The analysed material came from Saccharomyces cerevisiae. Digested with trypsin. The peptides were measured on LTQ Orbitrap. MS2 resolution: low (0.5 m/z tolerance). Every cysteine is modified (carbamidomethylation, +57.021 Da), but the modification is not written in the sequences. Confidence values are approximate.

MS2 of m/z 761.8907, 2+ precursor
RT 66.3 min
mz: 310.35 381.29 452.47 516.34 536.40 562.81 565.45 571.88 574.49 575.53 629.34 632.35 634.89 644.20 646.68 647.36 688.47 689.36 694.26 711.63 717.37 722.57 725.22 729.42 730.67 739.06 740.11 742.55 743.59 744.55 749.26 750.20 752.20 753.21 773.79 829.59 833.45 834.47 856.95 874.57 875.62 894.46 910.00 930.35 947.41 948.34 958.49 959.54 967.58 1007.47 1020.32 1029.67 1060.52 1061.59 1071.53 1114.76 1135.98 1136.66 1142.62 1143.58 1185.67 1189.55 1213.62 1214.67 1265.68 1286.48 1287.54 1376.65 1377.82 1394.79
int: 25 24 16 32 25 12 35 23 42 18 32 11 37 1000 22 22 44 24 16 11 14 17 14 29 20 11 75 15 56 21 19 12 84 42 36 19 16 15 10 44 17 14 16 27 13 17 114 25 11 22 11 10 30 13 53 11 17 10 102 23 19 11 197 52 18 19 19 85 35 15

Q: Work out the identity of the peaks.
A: [(310.35, "y2"), (381.29, "y3"), (565.45, "y5"), (1007.47, "y9"), (516.34, "b4"), (629.34, "b5"), (958.49, "b8"), (1071.53, "b9"), (536.40, "b9++"), (1142.62, "b10"), (571.88, "b10++"), (1213.62, "b11"), (1376.65, "b12"), (959.54, "b8 iso1"), (1143.58, "b10 iso1"), (1214.67, "b11 iso1"), (1377.82, "b12 iso1")]

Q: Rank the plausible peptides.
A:
1) TREELEAELAAYK 99%

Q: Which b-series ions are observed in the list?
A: b4, b5, b8, b9, b10, b11 and b12.

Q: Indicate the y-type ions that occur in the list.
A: y2, y3, y5 and y9.